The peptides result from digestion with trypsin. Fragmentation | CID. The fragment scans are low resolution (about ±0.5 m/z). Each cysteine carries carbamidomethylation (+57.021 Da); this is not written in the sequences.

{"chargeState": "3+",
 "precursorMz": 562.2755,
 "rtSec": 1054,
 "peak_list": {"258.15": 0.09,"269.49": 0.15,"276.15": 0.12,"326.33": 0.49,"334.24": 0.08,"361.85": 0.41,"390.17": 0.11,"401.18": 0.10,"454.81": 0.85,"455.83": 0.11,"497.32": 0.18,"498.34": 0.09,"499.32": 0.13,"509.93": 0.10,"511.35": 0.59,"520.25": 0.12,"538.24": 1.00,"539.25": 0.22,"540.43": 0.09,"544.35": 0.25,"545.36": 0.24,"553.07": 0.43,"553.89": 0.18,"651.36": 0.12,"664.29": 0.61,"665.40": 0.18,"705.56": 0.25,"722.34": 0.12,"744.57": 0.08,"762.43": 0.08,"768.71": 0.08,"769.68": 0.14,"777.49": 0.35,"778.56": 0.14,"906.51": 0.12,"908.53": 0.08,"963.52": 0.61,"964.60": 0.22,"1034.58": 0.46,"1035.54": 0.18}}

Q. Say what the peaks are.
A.
- 258.15: a2 or y2-18
- 276.15: y2
- 326.33: b5^2
- 361.85: b6^2
- 390.17: b7^2
- 401.18: b3
- 454.81: b8^2
- 511.35: b9^2
- 520.25: b4-18
- 538.24: b4
- 539.25: b4+i
- 651.36: b5
- 664.29: y6
- 665.40: y6+i
- 705.56: b13^2
- 722.34: b6
- 777.49: y7
- 778.56: y7+i
- 906.51: y8
- 908.53: b8
- 963.52: y9
- 964.60: y9+i
- 1034.58: y10
- 1035.54: y10+i

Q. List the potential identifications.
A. REDHIAGEITSAEEK
Reliability: 99%